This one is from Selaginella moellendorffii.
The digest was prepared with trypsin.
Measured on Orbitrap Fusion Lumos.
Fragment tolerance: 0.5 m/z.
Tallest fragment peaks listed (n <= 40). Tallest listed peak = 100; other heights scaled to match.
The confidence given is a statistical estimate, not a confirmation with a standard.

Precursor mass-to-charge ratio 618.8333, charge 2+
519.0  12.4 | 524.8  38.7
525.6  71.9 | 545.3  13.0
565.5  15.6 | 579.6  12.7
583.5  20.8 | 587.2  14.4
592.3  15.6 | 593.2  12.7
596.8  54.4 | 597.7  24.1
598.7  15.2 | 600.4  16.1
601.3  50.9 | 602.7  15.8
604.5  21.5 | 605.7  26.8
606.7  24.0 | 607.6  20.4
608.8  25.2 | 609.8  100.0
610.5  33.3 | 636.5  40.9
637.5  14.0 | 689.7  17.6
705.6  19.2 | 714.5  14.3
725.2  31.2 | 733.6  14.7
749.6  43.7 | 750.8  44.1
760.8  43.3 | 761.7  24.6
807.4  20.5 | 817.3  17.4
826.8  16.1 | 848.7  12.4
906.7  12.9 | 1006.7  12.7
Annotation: 579.6 is y5; 601.3 is b6; 609.8 is parent-H2O 2+; 636.5 is y6; 637.5 is y6 13C; 749.6 is y7; 848.7 is y8; 1006.7 is y10
Interpretation: TEASVLGSVAFR
Probability: 90%
Alternative assignments: none
Formula: C54H89N15O18
Error: +0.8 ppm
Intensity explained: 27%
Bonds covered: 5 of 11
Precursor neutral mass: 1235.652 Da